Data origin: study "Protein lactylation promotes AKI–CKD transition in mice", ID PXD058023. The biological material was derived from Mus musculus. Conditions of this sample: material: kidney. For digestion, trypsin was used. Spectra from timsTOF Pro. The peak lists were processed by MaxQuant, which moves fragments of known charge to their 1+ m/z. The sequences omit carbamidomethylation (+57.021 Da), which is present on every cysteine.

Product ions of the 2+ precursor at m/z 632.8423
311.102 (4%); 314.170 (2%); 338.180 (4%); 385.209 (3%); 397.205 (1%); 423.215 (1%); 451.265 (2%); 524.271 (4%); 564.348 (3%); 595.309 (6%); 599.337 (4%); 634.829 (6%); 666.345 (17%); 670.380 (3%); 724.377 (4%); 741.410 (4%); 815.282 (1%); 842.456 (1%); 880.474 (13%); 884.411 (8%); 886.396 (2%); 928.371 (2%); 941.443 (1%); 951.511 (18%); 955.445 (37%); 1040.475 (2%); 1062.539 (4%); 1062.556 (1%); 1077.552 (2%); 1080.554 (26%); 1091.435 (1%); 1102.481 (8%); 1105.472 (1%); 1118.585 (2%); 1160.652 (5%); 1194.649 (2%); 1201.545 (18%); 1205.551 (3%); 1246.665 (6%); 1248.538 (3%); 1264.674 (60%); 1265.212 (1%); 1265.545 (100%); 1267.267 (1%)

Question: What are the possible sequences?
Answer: ALEAK[+86.0368]AATFEK [0.90]

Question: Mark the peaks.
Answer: [(314.170, "b3"), (385.209, "b4"), (524.271, "y4"), (595.309, "y5"), (599.337, "b5"), (666.345, "y6"), (670.380, "b6"), (724.377, "b7-NH3"), (741.410, "b7"), (842.456, "b8"), (880.474, "y7"), (951.511, "y8"), (1062.539, "y9-H2O"), (1080.554, "y9"), (1118.585, "b10"), (1264.674, "p")]

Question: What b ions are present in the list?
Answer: b3, b4, b5, b6, b7, b8 and b10.

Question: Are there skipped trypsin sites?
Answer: No missed sites.

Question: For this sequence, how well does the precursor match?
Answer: Calculated m/z: 632.8428; error: -0.8 ppm.